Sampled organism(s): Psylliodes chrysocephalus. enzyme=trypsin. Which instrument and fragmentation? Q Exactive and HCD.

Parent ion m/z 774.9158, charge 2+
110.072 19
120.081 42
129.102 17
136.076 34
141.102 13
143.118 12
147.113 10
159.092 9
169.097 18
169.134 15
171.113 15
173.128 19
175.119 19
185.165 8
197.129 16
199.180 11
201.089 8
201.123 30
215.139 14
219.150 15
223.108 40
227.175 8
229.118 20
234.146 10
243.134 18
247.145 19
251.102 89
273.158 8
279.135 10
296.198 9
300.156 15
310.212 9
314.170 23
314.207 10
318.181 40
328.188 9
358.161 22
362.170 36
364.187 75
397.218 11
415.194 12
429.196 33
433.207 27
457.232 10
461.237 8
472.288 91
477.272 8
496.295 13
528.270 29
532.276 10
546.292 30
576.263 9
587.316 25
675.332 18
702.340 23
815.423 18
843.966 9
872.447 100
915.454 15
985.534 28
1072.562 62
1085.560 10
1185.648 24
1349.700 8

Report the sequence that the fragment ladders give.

The precursor is at m/z 774.9158, its charge is 2+, and its neutral mass is 1547.817 Da.

We read the y series from the C-terminus, starting from water plus a proton (19.018):
y1 175.119: +156.101 = R
y(n) 472.288: +297.169 = unidentified residues
y(n) 587.316: +115.028 = D
y(n) 702.340: +115.024 = D
y(n) 815.423: +113.083 = L/I
y(n) 872.447: +57.024 = G
y(n) 985.534: +113.087 = L/I
y(n) 1072.562: +87.028 = S
y(n) 1185.648: +113.086 = L/I
Delta mass, final y ion to intact peptide (MH+): 363.18 = unidentified residues

The b ladder begins at 1.007 (a proton) and is read from the N-terminus:
b2 251.102: +250.095 = a gap that could be S + Y
b3 364.187: +113.085 = L/I
b4 477.272: +113.085 = L/I

Combined: <gap 250.095>LLSLGLDD<gap 297.169>R. These steps give only the mass of each gap. L is written for L/I.

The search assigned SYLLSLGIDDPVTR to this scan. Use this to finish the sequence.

250.095: SY, 250.095 by calculation
297.169: PVT, 297.169 by calculation
Total: 1547.820 Da calculated, 1547.817 Da from the precursor.

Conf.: confident, 99%
Annotated peaks:
- 136.076: imm. Y
- 143.118: internal LG-CO
- 169.134: internal PV-CO
- 171.113: internal LG
- 173.128: internal LS-CO
- 175.119: y1
- 197.129: internal PV
- 199.180: internal LL-CO
- 201.123: internal LS
- 223.108: a2
- 227.175: internal LL
- 229.118: internal ID
- 251.102: b2
- 296.198: internal LLS-H2O
- 314.207: internal LLS
- 364.187: b3
- 472.288: y4
- 477.272: b4
- 528.270: y10-NH3^2
- 546.292: b5-H2O
- 587.316: y5
- 702.340: y6
- 815.423: y7
- 872.447: y8
- 985.534: y9
- 1072.562: y10
- 1185.648: y11